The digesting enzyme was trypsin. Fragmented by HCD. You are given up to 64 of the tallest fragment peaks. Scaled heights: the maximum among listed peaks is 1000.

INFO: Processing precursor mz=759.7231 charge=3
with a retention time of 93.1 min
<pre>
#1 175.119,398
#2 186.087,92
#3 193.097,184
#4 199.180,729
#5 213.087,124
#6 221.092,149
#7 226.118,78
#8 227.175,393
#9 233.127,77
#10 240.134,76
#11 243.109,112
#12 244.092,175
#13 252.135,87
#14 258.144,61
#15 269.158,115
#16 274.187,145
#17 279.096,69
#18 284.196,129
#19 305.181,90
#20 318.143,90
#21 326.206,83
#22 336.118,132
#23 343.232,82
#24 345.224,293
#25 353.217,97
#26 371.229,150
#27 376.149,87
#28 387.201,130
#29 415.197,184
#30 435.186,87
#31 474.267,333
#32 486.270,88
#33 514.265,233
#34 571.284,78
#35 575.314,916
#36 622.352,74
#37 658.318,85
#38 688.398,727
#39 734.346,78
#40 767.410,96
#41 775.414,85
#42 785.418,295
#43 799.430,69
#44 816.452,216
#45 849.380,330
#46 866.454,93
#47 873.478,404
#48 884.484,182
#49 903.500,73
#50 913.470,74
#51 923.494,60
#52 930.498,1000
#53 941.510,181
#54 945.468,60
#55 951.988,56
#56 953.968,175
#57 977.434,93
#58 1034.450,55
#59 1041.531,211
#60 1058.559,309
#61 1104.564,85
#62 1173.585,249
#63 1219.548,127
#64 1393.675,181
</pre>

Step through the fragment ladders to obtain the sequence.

The precursor ion (m/z 759.7231, charge 3+) has a neutral mass of 2276.147 Da.

We read the y series from the C-terminus, starting from water plus a proton (19.018):
y1 175.119: +156.101 = R
y2 274.187: +99.068 = V
y3 345.224: +71.037 = A
y4 474.267: +129.043 = E
y5 575.314: +101.047 = T
y6 688.398: +113.084 = L/I
y7 816.452: +128.054 = Q
y8 873.478: +57.026 = G
y9 930.498: +57.020 = G
y10 1058.559: +128.061 = Q
y11 1173.585: +115.026 = D
y13 1393.675: +220.090 = tentatively G + Y, order unknown
Difference between MH+ and the last y ion: 883.48 = a gap, left open

Series: b; read from: N-terminus; start: a proton (1.007):
b2 227.175: +226.168 = possibly L/I + L/I
b3 284.196: +57.021 = G
b4 371.229: +87.033 = S
b? 622.352: +251.123 = a gap, left open
b? 785.418: +163.066 = Y
b? 884.484: +99.066 = V
b? 941.510: +57.026 = G
b? 1104.564: +163.054 = Y

Reading, N- to C-terminus: [226.168 Da]GS[251.123 Da]YVGYDQGGQLTEAVR (unresolved stretches are given as masses). L = Leu or Ile.

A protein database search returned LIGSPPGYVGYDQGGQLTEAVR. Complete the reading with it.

226.168 Da is LI, whose residues add up to 226.168.
251.123 Da is PPG, whose residues add up to 251.127.
The whole peptide comes to 2276.144 Da, against 2276.147 measured.

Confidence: 99%
Peak assignments: 175.119 -> y1 | 186.087 -> int(QG) | 193.097 -> int(GY-28) | 199.180 -> a2 | 221.092 -> int(GY) | 227.175 -> b2 | 240.134 -> int(IGS-18) | 243.109 -> int(QGG) | 244.092 -> int(DQ) | 252.135 -> int(PPG) | 258.144 -> int(IGS) | 274.187 -> y2 | 279.096 -> int(YD) | 284.196 -> b3 | 318.143 -> int(PGY) | 336.118 -> int(GYD) | 343.232 -> a4 | 345.224 -> y3 | 353.217 -> b4-18 | 371.229 -> b4 | 415.197 -> int(PPGY) | 435.186 -> int(VGYD) | 474.267 -> y4 | 514.265 -> int(PPGYV) | 571.284 -> int(PPGYVG) | 575.314 -> y5 | 622.352 -> b7 | 688.398 -> y6 | 767.410 -> b8-18 | 785.418 -> b8 | 799.430 -> y7-17 | 816.452 -> y7 | 873.478 -> y8 | 884.484 -> b9 | 913.470 -> y9-17 | 923.494 -> b10-18 | 930.498 -> y9 | 941.510 -> b10 | 953.968 -> y18^2+ | 1041.531 -> y10-17 | 1058.559 -> y10 | 1104.564 -> b11 | 1173.585 -> y11 | 1393.675 -> y13